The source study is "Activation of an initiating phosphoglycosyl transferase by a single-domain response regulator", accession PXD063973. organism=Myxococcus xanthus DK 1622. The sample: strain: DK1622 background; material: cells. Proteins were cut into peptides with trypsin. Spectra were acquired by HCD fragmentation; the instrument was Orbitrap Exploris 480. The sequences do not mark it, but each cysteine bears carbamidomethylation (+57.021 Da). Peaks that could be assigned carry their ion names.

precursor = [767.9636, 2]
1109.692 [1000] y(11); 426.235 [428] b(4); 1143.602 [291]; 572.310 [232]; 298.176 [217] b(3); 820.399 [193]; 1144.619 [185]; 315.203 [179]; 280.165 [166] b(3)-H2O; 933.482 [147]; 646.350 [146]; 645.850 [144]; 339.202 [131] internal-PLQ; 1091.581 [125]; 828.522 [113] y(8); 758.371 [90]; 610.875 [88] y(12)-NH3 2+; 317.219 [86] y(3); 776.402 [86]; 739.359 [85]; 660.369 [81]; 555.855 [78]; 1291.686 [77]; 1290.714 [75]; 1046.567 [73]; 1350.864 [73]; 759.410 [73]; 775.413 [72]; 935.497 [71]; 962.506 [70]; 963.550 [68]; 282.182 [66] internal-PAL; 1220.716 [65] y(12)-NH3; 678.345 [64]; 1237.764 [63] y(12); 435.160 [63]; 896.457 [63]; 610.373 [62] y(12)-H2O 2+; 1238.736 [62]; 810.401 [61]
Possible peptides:
  SPLQPALGELLVGLK | very likely
Matched intensity: 45%
Bond coverage: 4 of 14
Source protein: Response regulator/adenylate cyclase (MXAN_7396, Q1CVS0)
Position in protein: 78-92
Measured neutral mass: 1533.913 Da